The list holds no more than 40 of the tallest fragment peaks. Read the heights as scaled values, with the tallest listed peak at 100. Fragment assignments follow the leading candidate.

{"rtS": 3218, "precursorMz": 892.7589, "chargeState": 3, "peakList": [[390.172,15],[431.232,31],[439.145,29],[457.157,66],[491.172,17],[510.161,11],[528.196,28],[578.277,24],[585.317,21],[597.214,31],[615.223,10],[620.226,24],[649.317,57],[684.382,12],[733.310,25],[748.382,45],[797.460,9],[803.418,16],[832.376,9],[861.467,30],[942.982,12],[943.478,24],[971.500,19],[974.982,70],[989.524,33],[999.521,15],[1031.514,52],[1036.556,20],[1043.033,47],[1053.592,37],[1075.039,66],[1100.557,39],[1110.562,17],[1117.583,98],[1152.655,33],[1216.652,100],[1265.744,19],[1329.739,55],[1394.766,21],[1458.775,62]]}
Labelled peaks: 578.277 -> y4, 649.317 -> y5, 748.382 -> y6, 861.467 -> y7, 431.232 -> y7++, 989.524 -> y8, 1117.583 -> y9, 1216.652 -> y10, 1329.739 -> y11, 1458.775 -> y12, 803.418 -> y13++, 974.982 -> y16++, 1031.514 -> y17++, 1075.039 -> y18++, 1110.562 -> y19++, 457.157 -> b4, 528.196 -> b5, 615.223 -> b6, 585.317 -> y5-CH4SO, 684.382 -> y6-CH4SO, 1053.592 -> y9-CH4SO, 1100.557 -> y9-NH3, 1152.655 -> y10-CH4SO, 1265.744 -> y11-CH4SO, 942.982 -> y16-CH4SO++, 999.521 -> y17-CH4SO++, 439.145 -> b4-H2O, 597.214 -> b6-H2O, 390.172 -> internal LM[Oxidation]E, 943.478 -> y16-CH4SO++ M+1
Proposed sequence: [Gln->pyro-Glu]-QSEEASIDDLM[Oxidation]ELVQQIVAFHM[Oxidation]K
Chance of being right: 99%
Could also be: none close
Molecular formula: C115H182N28O41S2
Calculated monoisotopic mass: 2675.2459 Da
Mass error: +3.4 ppm
Share of listed intensity explained: 85%
Bonds covered: 14 of 22
Protein: 26S proteasome non-ATPase regulatory subunit 2 homolog A (RPN1A, Q9SIV2)
Taxon: Arabidopsis thaliana

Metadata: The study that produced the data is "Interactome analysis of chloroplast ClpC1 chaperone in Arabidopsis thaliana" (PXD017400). The sample derives from Arabidopsis thaliana. In vivo substrate trapping of the chloroplast chaperone CLPC1 in Arabidopsis thaliana. Rosette leaf extracts from plants expressing STREPII-tagged CLPC1 wild type or a Walker B trap mutant were affinity purified and analysed by gel-slice LC-MS/MS to find enriched interactors. Digestion of the proteins employed trypsin. Which instrument? Q Exactive.